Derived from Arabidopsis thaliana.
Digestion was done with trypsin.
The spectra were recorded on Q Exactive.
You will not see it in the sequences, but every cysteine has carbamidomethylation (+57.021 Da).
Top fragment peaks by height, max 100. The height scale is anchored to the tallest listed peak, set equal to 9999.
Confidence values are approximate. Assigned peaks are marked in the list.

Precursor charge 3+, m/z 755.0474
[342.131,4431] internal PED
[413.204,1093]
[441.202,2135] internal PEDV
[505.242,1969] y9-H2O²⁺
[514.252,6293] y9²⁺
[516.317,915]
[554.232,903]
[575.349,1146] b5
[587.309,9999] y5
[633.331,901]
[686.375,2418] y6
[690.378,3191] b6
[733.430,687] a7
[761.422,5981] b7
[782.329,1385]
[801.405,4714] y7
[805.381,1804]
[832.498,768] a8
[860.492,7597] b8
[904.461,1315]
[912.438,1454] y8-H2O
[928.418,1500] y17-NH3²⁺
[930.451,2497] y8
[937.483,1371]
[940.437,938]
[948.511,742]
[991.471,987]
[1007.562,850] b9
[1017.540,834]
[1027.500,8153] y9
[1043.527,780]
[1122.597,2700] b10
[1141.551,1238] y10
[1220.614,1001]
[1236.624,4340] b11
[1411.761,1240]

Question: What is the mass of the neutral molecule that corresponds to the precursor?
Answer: Taking the proton mass 1.00728 off the m/z and then multiplying by 3 gives 2262.120 Da.

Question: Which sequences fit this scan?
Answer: KVYALDAVFDNPEDVPEDVK - 0.99